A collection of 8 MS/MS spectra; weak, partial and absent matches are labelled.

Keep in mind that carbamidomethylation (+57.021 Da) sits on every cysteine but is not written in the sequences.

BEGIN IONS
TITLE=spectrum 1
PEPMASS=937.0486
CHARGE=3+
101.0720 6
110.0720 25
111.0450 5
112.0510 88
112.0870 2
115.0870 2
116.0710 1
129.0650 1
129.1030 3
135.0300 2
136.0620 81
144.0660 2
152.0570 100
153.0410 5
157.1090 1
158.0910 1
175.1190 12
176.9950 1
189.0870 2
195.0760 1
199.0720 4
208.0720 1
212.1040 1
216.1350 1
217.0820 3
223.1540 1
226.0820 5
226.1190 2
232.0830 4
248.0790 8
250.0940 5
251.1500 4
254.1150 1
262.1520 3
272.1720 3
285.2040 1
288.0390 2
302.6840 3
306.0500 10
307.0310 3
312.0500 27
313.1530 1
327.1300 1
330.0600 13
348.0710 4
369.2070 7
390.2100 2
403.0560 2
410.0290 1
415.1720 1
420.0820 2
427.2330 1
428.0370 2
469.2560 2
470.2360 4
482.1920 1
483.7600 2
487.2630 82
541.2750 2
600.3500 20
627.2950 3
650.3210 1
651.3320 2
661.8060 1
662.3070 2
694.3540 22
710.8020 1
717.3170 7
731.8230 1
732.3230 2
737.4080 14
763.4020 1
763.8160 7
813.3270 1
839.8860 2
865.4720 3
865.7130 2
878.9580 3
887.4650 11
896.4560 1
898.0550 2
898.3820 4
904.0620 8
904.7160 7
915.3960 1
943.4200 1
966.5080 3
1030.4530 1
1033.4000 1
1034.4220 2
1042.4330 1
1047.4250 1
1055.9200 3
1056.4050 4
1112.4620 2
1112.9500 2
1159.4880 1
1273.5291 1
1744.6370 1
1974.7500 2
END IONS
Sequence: DTQESRPESENDS[Phospho]GDDTQHLPQSR at M+1
Est. probability: 98%
Alternatives: -
Calculated mass: 2807.1268 Da | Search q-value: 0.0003 | Source protein: Anucleate primary sterigmata protein B (NCU17239, V5IMM0) | Protein's organism: Neurospora crassa
Ions assigned: y4 (487.2630) | immonium H (110.0720) | y5 (600.3500) | y6 (737.4080) | y1 (175.1190) | prec-H3PO4 3+ (904.0620) | y6 2+ (369.2070) | b6 (717.3170) | immonium Q (101.0720) | y4-NH3 (470.2360) | b2-H2O (199.0720) | b19-H3PO4 2+ (1055.9200) | y8 (966.5080) | y7 (865.4720) | y11 2+ (627.2950) | b2 (217.0820) | y2 (262.1520) | y8 2+ (483.7600) | y9 2+ (541.2750) | y3 (390.2100) | b20-H3PO4 2+ (1112.4620) | immonium R-NH3 (112.0870) | a2 (189.0870) | y12-H3PO4 2+ isotope (662.3070) | y4-H2O (469.2560) | y12-H3PO4 2+ (661.8060) | b8 (943.4200) | b16-H3PO4 (1744.6370) | b11 (1273.5291) | b10 (1159.4880) | b9 (1030.4530) | y1-NH3 (158.0910) | y1-H2O (157.1090) | y12 2+ (710.8020) | internal PQS (313.1530) | b3-H2O (327.1300)

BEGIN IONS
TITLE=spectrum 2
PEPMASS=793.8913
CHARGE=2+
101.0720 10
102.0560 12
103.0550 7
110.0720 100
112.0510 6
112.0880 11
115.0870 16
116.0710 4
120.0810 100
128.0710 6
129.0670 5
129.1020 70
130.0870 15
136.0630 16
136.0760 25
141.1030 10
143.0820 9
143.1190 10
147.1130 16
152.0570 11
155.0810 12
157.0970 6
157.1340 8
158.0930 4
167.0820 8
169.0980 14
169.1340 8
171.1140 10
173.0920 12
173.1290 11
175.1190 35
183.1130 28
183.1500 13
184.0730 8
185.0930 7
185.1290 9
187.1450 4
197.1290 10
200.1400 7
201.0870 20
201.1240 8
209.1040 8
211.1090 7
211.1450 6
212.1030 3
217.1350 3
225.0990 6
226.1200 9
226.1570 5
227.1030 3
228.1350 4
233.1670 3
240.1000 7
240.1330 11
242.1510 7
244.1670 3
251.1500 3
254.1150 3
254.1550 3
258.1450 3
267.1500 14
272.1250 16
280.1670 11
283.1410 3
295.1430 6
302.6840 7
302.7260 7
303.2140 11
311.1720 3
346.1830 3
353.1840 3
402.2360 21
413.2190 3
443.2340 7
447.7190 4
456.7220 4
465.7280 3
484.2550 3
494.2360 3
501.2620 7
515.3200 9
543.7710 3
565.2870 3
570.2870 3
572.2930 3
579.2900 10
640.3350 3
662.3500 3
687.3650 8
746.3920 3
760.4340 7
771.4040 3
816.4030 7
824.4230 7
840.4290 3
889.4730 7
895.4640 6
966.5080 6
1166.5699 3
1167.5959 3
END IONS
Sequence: EVAM[Oxidation]TAAAKLT[Phospho]GTPK at M+2
Est. probability: 35%
Alternatives: -
Ions assigned: y1-H2O (129.1020) | y4 (402.2360) | y1 (147.1130) | y1-NH3 (130.0870) | a1 (102.0560) | a2 (201.1240) | y7 (824.4230) | b2-H2O (211.1090) | y8 (895.4640) | y9 (966.5080) | y2-H2O (226.1570) | y2 (244.1670)

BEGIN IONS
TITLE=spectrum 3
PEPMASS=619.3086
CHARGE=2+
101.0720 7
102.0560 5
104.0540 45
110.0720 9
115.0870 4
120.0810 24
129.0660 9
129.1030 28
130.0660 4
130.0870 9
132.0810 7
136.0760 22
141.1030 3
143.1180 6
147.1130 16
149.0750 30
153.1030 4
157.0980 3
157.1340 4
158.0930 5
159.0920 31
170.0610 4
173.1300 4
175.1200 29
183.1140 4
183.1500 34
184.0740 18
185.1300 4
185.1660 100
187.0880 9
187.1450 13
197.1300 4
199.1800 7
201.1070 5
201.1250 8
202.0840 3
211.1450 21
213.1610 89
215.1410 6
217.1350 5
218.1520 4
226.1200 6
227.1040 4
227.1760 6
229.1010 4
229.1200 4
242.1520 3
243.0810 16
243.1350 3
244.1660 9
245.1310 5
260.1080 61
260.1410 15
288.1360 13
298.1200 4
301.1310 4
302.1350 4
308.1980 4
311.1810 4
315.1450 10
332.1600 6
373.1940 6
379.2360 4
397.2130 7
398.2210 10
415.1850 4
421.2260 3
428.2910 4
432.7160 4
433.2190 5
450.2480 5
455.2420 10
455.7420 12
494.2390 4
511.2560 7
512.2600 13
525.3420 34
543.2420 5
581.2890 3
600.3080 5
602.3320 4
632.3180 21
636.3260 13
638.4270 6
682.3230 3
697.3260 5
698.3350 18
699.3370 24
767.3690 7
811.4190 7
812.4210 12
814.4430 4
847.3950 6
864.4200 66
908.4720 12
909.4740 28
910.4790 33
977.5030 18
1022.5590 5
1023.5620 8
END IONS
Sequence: MQLPMWQFR at M+1
Est. probability: 99%
Alternatives: -
Calculated mass: 1235.5944 Da | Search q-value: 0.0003 | Source protein: RNA helicase (NCU05802, Q7S5P1) | Protein's organism: Neurospora crassa
Ions assigned: y6 (864.4200) | b2 (260.1080) | immonium M (104.0540) | immonium W (159.0920) | y1 (175.1200) | immonium F (120.0810) | y7 (977.5030) | b2-NH3 (243.0810) | y4 (636.3260) | y5 (767.3690) | immonium Q (101.0720) | b3 (373.1940) | y6-NH3 (847.3950) | y1-NH3 (158.0930) | y3 (450.2480) | y3-NH3 (433.2190) | internal PMWQ (543.2420) | internal PMW (415.1850) | y6 2+ (432.7160)

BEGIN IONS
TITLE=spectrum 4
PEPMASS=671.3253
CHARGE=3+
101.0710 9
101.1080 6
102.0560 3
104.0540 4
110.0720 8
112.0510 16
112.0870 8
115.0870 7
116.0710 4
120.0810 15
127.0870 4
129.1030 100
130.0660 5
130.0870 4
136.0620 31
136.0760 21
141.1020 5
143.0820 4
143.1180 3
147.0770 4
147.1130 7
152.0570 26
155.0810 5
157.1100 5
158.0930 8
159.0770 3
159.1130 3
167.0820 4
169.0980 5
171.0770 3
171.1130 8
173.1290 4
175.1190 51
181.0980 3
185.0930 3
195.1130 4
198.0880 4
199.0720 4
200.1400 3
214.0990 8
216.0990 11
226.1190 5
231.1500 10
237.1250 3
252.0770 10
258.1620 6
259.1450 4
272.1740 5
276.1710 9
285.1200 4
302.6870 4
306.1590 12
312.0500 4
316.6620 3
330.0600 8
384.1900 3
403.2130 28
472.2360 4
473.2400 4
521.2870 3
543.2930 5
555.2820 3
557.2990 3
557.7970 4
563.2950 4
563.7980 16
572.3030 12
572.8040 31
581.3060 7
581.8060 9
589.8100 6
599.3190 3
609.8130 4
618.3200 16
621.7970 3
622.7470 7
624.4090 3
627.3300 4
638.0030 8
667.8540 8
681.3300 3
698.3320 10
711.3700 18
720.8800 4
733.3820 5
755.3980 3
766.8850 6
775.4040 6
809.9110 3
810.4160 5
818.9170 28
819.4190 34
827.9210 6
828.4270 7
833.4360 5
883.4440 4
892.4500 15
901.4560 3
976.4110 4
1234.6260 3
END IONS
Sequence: KFSQSVGPGAVRPES[Phospho]PMR at M+2
Est. probability: 99%
Alternatives: -
Calculated mass: 2008.9554 Da | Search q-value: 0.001 | Source protein: CAP-Gly domain-containing protein (NCU07400, Q7S1L4) | Protein's organism: Neurospora crassa
Ions assigned: y1 (175.1190) | y16-H3PO4 2+ isotope (819.4190) | y3 (403.2130) | y16-H3PO4 2+ (818.9170) | y14-H3PO4 2+ (711.3700) | y12-H3PO4 2+ (618.3200) | y17-H3PO4 2+ (892.4500) | immonium F (120.0810) | y2 (306.1590) | y6-H3PO4 (698.3320) | b2 (276.1710) | immonium Q (101.0710) | y1-NH3 (158.0930) | immonium R-NH3 (112.0870) | prec-H3PO4 3+ (638.0030) | y13-H3PO4 2+ (667.8540) | a1 (101.1080) | b2-H2O (258.1620) | y15-H3PO4 2+ (775.4040) | y11-H3PO4 2+ (589.8100) | y1-H2O (157.1100) | internal PGA (226.1190) | b2-NH3 (259.1450) | y4-H3PO4 (472.2360) | immonium M (104.0540) | b14 2+ (720.8800) | b12-NH3 2+ (599.3190) | b15-H3PO4 2+ (755.3980) | immonium E (102.0560)

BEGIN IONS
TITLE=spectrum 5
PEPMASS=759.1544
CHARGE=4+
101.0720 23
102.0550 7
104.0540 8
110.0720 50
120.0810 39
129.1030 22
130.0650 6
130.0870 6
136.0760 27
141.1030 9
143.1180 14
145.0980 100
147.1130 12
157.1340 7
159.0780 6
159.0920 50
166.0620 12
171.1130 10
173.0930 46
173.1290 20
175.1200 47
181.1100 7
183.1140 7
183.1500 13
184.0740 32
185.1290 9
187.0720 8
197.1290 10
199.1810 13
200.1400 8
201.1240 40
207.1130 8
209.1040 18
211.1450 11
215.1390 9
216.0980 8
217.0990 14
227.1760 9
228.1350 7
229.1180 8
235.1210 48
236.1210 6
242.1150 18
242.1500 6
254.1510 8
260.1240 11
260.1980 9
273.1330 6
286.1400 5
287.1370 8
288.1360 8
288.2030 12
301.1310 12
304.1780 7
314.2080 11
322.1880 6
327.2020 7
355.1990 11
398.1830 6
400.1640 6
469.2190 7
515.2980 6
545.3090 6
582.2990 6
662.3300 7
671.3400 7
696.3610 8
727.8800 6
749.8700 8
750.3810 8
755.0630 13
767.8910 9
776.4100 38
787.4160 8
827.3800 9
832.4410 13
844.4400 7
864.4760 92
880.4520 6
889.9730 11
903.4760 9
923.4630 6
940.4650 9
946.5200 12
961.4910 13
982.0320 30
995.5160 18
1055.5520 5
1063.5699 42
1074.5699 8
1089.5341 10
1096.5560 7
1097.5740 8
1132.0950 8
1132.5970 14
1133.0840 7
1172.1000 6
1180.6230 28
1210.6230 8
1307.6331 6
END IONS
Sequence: TASLLWPHYALNLPLYTHFTYPTRR at M+2
Est. probability: 99%
Alternatives: -
Calculated mass: 3030.5868 Da | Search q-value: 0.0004 | Source protein: Cell wall biogenesis protein phosphatase Ssd1 (gul-1, Q1K842) | Protein's organism: Neurospora crassa
Ions assigned: a2 (145.0980) | immonium H (110.0720) | immonium W (159.0920) | internal PH (235.1210) | y1 (175.1200) | b2 (173.0930) | y17 2+ (1063.5699) | internal SL (201.1240) | immonium F (120.0810) | y12 2+ (776.4100) | y16 2+ (982.0320) | y19 2+ (1180.6230) | immonium Y (136.0760) | internal SL-CO (173.1290) | b3-H2O (242.1150) | y18 2+ isotope (1132.5970) | y18 3+ (755.0630) | internal LP-CO (183.1500) | internal LL-CO (199.1810) | internal HY (301.1310) | y15 2+ (946.5200) | y14 2+ (889.9730) | internal SLL (314.2080) | b4-H2O (355.1990) | b3 (260.1240) | internal LP (211.1450) | y12-NH3 2+ (767.8910) | internal AL (185.1290) | internal LL (227.1760) | y18 2+ (1132.0950) | y19 3+ (787.4160) | internal LN-CO (200.1400) | y10 2+ (671.3400) | internal AL-CO (157.1340) | internal LN (228.1350) | internal PHYA (469.2190) | y10-H2O 2+ (662.3300) | internal SL-H2O (183.1140) | y11 2+ (727.8800) | y19-NH3 2+ (1172.1000) | y7-NH3 (923.4630) | internal AS (159.0780) | internal PHY (398.1830) | internal HY-CO (273.1330)

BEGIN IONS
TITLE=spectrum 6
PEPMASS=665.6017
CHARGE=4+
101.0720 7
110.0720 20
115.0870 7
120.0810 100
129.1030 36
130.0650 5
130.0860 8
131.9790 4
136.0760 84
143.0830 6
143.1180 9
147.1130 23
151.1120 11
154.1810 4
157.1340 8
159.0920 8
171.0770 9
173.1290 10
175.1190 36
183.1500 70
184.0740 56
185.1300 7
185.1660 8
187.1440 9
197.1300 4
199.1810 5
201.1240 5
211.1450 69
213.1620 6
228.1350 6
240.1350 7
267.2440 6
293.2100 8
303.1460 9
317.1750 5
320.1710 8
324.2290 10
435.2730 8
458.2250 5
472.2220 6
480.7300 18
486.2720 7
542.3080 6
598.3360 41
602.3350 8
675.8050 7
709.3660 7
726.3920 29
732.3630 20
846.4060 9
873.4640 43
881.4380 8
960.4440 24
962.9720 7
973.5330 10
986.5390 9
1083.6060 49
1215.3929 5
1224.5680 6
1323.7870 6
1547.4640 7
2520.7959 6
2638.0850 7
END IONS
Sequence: YRLPSDNNYEPLLPIFQYFLR at M+1
Est. probability: 99%
Alternatives: -
Calculated mass: 2657.3642 Da | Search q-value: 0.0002 | Source protein: DUF1682 domain-containing protein (NCU06200, Q7SBC3) | Protein's organism: Neurospora crassa
Ions assigned: immonium F (120.0810) | immonium Y (136.0760) | internal LP-CO (183.1500) | internal LP (211.1450) | y8 (1083.6060) | y6 (873.4640) | y4 (598.3360) | y1 (175.1190) | y5 (726.3920) | b8 (960.4440) | b6 (732.3630) | b8 2+ (480.7300) | internal PLL (324.2290) | y7 (986.5390) | b7 (846.4060) | b2-NH3 (303.1460) | y3 (435.2730) | b2 (320.1710) | immonium Q (101.0720) | internal PIFQ (486.2720) | y5-NH3 (709.3660) | b8-NH3 2+ (472.2220) | y8 2+ (542.3080)

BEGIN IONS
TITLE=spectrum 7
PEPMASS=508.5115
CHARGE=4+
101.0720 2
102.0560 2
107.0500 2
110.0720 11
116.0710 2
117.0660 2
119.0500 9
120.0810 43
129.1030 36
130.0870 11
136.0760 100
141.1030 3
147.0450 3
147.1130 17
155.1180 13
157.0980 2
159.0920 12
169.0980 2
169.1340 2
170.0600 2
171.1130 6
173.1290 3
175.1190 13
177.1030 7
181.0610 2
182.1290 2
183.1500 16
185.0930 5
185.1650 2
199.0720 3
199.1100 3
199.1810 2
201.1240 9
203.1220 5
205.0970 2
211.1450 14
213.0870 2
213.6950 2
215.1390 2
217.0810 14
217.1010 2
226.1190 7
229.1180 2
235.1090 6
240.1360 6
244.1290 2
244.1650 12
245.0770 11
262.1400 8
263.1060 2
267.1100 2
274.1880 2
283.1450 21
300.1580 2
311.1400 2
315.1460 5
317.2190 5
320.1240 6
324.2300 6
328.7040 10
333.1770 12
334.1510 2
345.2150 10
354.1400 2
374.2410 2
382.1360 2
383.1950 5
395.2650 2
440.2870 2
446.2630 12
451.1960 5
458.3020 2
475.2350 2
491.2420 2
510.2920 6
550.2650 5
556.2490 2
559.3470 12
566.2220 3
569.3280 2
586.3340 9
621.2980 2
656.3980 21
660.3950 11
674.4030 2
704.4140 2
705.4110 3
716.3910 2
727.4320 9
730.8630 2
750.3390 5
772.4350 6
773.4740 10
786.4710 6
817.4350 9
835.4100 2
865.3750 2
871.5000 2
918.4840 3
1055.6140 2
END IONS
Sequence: YFDPSHEVAEKAPLLADK at M+1
Est. probability: 99%
Alternatives: -
Calculated mass: 2029.0157 Da | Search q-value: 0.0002 | Source protein: Nuclear segregation protein (NCU05304, Q7S8Z6) | Protein's organism: Neurospora crassa
Ions assigned: immonium Y (136.0760) | immonium F (120.0810) | y1-H2O (129.1030) | a2 (283.1450) | y6 (656.3980) | y1 (147.1130) | internal PL-CO (183.1500) | internal PL (211.1450) | y5 (559.3470) | y3 (333.1770) | y4 (446.2630) | immonium H (110.0720) | y1-NH3 (130.0870) | y6 2+ (328.7040) | y7 (727.4320) | internal EV-CO (201.1240) | y2 (262.1400) | internal PLLAD (510.2920) | internal PLL (324.2300) | internal FD-CO (235.1090) | internal VA (171.1130) | internal PSHE (451.1960) | internal PSHEV (550.2650) | internal PS (185.0930) | internal AP-CO (141.1030) | b2 (311.1400) | internal HE (267.1100) | internal PSHEVA (621.2980) | internal AP (169.0980) | internal DP (213.0870) | internal APLL (395.2650) | y2-H2O (244.1290) | internal SHE (354.1400) | internal EVA (300.1580) | y11-NH3 2+ (569.3280) | immonium E (102.0560) | internal FD (263.1060) | internal PS-CO (157.0980) | internal EV (229.1180) | y10 (1055.6140)

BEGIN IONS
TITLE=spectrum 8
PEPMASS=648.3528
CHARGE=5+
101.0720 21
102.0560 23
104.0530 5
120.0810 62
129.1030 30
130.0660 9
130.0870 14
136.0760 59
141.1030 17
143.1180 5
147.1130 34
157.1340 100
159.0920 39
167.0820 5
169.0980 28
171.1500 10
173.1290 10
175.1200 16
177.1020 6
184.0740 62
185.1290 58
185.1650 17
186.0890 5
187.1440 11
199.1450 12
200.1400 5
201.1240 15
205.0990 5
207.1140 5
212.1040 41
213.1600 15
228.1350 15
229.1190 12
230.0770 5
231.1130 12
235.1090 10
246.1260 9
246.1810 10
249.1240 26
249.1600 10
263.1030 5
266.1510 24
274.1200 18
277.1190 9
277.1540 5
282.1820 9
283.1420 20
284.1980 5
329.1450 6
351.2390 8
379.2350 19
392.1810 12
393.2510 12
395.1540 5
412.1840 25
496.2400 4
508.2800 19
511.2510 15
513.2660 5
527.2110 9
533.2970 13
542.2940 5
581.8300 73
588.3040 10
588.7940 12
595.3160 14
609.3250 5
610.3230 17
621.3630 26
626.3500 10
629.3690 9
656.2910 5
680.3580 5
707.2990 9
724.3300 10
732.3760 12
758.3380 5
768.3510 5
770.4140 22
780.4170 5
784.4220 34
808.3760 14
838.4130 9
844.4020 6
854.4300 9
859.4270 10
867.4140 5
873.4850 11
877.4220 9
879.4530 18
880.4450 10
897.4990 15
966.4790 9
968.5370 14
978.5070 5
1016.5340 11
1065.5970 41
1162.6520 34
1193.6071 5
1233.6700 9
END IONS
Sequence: AIVDNLNNAQLDPNAEVVIAPPALYLDFVK at M+1
Est. probability: 90%
Alternatives: AIVDNLNNAQLDPN[Deamidated]AEVVIAPPALYLDFVK, 5%
Deamidation and a 13C precursor both add about 1 Da.
Calculated mass: 3235.7129 Da | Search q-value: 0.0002 | Source protein: Triosephosphate isomerase (tpi-1, Q7S2Z9) | Protein's organism: Neurospora crassa
Ions assigned (best match): a2 (157.1340) | y10 2+ (581.8300) | immonium F (120.0810) | immonium Y (136.0760) | b2 (185.1290) | y9 (1065.5970) | internal PN (212.1040) | y10 (1162.6520) | y1 (147.1130) | y6 (784.4220) | y1-H2O (129.1030) | internal AP (169.0980) | y5 (621.3630) | internal PNAE (412.1840) | internal APP (266.1510) | immonium E (102.0560) | immonium Q (101.0720) | internal PNA (283.1420) | internal IAPP (379.2350) | y4 (508.2800) | internal AP-CO (141.1030) | internal PNAEVV (610.3230) | internal IV-CO (185.1650) | internal PNAEV (511.2510) | internal LD-CO (201.1240) | y7 (897.4990) | internal NL (228.1350) | internal IV (213.1600) | y1-NH3 (130.0870) | y8 (968.5370) | y9 2+ (533.2970) | internal YLD (392.1810) | internal VV (199.1450) | internal LD (229.1190) | y3 (393.2510) | y2 (246.1810) | internal LY-CO (249.1600) | internal VV-CO (171.1500) | internal DF-CO (235.1090) | b6 (626.3500) | y11 (1233.6700) | internal IAP (282.1820) | b8 (854.4300) | y4-NH3 2+ (246.1260) | internal VDN (329.1450) | b3 (284.1980) | internal NL-CO (200.1400) | b5 (513.2660) | internal DF (263.1030) | internal NA (186.0890) | internal PPALY (542.2940) | internal LY (277.1540) | internal DN (230.0770) | b6-NH3 (609.3250) | b5-NH3 (496.2400)

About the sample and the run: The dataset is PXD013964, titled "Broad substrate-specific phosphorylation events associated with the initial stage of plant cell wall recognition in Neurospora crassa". Organism: Neurospora crassa. Enzyme used for proteolysis: trypsin. Acquisition was done on Q Exactive.